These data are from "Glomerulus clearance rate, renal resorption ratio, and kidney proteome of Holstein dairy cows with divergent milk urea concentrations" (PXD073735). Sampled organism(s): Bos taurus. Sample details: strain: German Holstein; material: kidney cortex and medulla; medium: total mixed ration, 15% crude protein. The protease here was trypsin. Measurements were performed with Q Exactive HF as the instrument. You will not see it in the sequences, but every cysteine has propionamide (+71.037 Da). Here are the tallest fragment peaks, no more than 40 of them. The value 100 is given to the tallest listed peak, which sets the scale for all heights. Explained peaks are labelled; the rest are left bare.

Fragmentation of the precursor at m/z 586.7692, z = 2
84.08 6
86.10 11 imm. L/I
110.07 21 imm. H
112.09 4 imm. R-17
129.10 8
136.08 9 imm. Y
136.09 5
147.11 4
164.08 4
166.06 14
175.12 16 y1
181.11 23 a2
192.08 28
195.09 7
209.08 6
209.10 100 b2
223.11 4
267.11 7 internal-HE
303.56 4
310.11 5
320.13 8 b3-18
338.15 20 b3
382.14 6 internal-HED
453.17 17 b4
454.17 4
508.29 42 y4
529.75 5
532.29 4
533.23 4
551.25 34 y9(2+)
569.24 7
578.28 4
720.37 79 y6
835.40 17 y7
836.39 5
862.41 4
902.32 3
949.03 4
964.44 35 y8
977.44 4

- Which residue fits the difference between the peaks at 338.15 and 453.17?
  The residue mass of aspartate (D) is 115.03, which matches the gap of 115.02.

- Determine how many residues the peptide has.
  10 residues in total.

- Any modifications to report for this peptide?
  No.

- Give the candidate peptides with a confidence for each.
  AHEDPDYGLR - 0.99

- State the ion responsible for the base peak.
  The peak at m/z 209.10 is the ion b2, which here means the first 2 residues (AH), charge 1+.

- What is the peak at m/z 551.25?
  The peak at m/z 551.25 is assigned to y9(2+), which represents the last 9 residues (HEDPDYGLR), charge 2+.

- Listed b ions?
  b2, b3 and b4.

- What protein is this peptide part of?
  Catalase (CAT, P00432), residues 254 to 263.